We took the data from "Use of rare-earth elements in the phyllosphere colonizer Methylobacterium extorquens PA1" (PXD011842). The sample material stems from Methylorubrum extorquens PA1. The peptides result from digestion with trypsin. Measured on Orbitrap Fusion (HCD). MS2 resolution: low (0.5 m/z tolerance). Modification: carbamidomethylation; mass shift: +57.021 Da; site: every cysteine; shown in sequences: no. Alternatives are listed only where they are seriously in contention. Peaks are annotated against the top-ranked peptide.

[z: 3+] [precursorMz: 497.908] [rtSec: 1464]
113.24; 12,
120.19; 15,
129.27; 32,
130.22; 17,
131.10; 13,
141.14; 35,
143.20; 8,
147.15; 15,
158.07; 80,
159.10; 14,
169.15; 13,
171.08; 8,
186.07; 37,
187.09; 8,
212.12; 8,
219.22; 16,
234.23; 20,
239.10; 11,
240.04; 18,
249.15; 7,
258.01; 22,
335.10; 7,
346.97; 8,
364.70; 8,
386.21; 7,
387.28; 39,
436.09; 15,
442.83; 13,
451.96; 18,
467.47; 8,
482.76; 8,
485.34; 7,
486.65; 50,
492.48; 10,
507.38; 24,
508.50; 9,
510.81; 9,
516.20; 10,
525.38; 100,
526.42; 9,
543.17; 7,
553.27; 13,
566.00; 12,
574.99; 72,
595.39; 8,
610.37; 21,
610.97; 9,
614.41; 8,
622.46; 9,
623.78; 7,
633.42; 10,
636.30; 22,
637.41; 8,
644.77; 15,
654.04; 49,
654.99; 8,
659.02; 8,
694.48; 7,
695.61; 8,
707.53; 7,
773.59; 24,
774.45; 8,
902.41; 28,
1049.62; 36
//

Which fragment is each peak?
imm F at 120.19, y(1)-18 at 129.27, y(1) at 147.15, a(2) at 158.07, b(2)-17 at 169.15, b(2) at 186.07, y(2) at 234.23, y(3) at 335.10, y(7)^2 at 387.28, y(4) at 436.09, y(8)^2 at 451.96, y(5) at 507.38, y(5) isotope at 508.50, y(9)^2 at 525.38, y(10)-18^2 at 566.00, y(10)^2 at 574.99, y(11)^2 at 610.37, y(6) at 636.30, y(6) isotope at 637.41, y(12)^2 at 654.04, y(7) at 773.59, y(7) isotope at 774.45, y(8) at 902.41, y(9) at 1049.62

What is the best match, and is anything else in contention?
NASAVFEHEATTSK, secure

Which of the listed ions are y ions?
y1, y2, y3, y4, y5, y6, y7, y8, y9, y10, y11 and y12.

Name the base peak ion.
That's y(9)^2 at m/z 525.38, in other words the last 9 residues (FEHEATTSK), charge 2+.